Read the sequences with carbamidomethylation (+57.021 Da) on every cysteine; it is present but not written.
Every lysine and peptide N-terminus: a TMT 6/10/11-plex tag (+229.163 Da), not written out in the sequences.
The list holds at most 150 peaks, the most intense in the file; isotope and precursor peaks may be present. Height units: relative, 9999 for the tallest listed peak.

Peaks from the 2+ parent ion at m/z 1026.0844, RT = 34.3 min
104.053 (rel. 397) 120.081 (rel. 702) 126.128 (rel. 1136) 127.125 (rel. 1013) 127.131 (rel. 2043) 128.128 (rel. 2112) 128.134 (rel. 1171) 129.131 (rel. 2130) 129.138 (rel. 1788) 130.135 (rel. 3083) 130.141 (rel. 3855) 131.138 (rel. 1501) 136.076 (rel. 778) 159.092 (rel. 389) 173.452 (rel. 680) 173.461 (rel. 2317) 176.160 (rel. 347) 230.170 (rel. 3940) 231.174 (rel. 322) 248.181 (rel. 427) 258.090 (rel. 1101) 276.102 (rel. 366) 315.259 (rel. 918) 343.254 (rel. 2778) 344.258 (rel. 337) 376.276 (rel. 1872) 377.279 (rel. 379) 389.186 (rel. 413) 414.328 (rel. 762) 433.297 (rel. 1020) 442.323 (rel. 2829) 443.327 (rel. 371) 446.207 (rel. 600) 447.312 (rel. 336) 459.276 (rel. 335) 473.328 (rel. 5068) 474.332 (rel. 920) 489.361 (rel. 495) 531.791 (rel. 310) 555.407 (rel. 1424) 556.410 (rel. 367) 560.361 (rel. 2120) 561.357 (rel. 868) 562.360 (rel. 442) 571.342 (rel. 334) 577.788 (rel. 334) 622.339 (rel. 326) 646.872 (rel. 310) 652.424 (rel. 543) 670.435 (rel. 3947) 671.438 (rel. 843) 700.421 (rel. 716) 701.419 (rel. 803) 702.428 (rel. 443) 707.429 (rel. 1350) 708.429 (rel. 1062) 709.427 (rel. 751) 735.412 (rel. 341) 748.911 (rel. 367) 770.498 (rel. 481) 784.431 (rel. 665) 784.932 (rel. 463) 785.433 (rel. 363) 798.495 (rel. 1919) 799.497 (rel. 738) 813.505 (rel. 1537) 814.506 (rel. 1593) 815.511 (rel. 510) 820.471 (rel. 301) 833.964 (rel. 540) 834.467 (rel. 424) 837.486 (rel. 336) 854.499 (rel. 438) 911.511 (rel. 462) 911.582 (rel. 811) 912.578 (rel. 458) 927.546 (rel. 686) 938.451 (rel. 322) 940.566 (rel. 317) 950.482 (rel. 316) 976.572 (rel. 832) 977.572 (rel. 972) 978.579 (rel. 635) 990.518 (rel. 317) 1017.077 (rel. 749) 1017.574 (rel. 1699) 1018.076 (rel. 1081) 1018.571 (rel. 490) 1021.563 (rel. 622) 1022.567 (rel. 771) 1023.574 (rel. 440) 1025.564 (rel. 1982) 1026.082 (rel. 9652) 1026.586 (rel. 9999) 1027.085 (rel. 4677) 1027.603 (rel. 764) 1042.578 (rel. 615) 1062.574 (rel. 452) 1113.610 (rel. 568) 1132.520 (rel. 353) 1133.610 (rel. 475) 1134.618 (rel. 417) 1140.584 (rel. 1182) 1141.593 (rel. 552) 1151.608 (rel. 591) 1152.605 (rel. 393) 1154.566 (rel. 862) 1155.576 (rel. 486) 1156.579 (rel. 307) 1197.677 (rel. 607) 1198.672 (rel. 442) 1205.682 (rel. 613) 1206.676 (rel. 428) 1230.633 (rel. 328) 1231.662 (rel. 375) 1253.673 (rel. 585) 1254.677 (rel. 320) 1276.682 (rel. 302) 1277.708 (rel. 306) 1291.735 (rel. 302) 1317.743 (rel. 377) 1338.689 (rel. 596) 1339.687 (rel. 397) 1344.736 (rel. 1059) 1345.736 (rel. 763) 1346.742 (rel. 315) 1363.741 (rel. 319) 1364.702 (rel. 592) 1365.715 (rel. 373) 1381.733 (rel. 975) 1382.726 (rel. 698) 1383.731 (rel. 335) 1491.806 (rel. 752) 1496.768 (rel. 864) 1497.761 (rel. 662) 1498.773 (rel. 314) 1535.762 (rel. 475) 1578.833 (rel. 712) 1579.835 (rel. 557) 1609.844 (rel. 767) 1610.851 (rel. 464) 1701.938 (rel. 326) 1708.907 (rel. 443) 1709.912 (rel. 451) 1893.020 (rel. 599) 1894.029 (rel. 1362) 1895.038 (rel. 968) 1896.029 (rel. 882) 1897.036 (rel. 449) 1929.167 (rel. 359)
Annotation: y1 = 376.276, y2 = 473.328, y3 = 560.361, y4 = 707.429, y5 = 854.499, y6 = 911.511, y8 = 1140.584, y9 = 1253.673, y10 = 1381.733, y11 = 1496.768, y12 = 1609.844, y13 = 1708.907, b1 = 343.254, b2 = 442.323, b3 = 555.407, b4 = 670.435, b5 = 798.495, b6 = 911.582, b9 = 1197.677, b10 = 1344.736, b11 = 1491.806, b12 = 1578.833, y10-NH3 = 1364.702, b4-H2O = 652.424, a1 = 315.259, a2 = 414.328, a5 = 770.498, precursor-H2O(2+) = 1017.077, precursor-NH3(2+) = 1017.574, precursor(2+) = 1026.082, Imm-F = 120.081, cleaved tag = 230.170, tag reporter = 126.128, tag reporter = 127.125, tag reporter = 127.131, tag reporter = 128.128, tag reporter = 128.134, tag reporter = 129.131, tag reporter = 129.138, tag reporter = 130.135, tag reporter = 130.141, tag reporter = 131.138, cleaved tag+i = 231.174, b1+i = 344.258, y1+i = 377.279, b2+i = 443.327, y2+i = 474.332, b3+i = 556.410, b4+i = 671.438, b5+i = 799.497, b6+i = 912.578, precursor-NH3(2+)+i = 1018.076, precursor-NH3(2+)+2i = 1018.571, precursor(2+)+i = 1026.586, precursor(2+)+2i = 1027.085, y8+i = 1141.593, b9+i = 1198.672, y9+i = 1254.677, b10+i = 1345.736, b10+2i = 1346.742, y10-NH3+i = 1365.715, y10+i = 1382.726, y10+2i = 1383.731, y11+i = 1497.761, y11+2i = 1498.773, b12+i = 1579.835, y12+i = 1610.851, y13+i = 1709.912
First choice: LVIDQIDNGFFSPK
Match confidence: confident
Mods: only the fixed ones | Formula: C90[13C]8H153N19[15N]2O26 | Explained intensity: 67% | Cleavages seen: 12 of 13 | Protein match: Glycogen phosphorylase, liver form (PYGL, P06737) | Position in protein: 741-754 | Protein's organism: Homo sapiens | Order not shown by the fragments: D7-N8
Probable second peptide in the scan: TQLGAIYIDASCLTWEGQQFQGK (3+), giving y2 = 433.297, b2 = 459.276, y3 = 561.357, b5 = 700.421, y4 = 708.429, b6 = 813.505, b7 = 976.572, y7 = 1021.563

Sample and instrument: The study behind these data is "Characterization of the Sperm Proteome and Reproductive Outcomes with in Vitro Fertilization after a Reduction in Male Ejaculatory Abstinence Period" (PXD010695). Sample: Homo sapiens. Experimental condition: material: sperm from semen; clinical group: normal. Enzyme: trypsin. Precursors were fragmented using HCD; instrument: Orbitrap Fusion.